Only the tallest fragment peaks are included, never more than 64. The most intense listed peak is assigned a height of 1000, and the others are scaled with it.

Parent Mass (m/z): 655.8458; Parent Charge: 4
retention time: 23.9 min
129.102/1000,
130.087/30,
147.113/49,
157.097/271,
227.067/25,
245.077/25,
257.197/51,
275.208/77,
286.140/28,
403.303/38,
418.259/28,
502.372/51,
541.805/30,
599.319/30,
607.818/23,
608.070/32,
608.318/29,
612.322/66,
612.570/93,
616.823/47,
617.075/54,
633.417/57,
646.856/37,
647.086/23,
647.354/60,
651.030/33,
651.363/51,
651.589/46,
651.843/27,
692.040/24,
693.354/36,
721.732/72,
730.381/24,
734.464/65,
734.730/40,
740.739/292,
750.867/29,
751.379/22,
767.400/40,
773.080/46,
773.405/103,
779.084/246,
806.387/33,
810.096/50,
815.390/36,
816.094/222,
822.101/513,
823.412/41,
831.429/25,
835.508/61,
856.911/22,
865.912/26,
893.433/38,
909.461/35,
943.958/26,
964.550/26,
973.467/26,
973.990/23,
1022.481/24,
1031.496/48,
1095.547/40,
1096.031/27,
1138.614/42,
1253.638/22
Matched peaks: y1 at 147.113 | y2 at 275.208 | y3 at 403.303 | y4 at 502.372 | y5 at 633.417 | y6 at 734.464 | y7 at 835.508 | y7(2+) at 418.259 | y8 at 964.550 | y10 at 1138.614 | y11 at 1253.638 | y19(3+) at 721.732 | y20(3+) at 740.739 | y21(3+) at 779.084 | y22(3+) at 822.101 | y22(4+) at 616.823 | b2 at 157.097 | b3 at 286.140 | b17(2+) at 893.433 | b18(2+) at 943.958 | y1-NH3 at 130.087 | y2-H2O at 257.197 | a2 at 129.102 | precursor-NH3(4+) at 651.589 | ED-H2O internal at 227.067 | ED internal at 245.077 | y22(4+) iso1 at 617.075 | precursor-NH3(4+) iso1 at 651.843
Suggested sequence: GVEDGPDTKRAKLDSSETTMVKKK (99%)
Modifications: none
Precursor mass error: +0.1 ppm
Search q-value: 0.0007
Observed mass: 2619.354 Da

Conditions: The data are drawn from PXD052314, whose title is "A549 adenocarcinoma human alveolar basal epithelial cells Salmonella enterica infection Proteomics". Species listed for the study: Escherichia coli and Homo sapiens. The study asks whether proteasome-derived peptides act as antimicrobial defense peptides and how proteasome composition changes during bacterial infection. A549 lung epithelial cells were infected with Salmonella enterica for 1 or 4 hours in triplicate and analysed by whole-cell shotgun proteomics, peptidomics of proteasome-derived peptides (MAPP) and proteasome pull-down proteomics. The workflow contained no protease digestion step. Acquisition details: instrument Orbitrap Exploris 480, fragmentation HCD.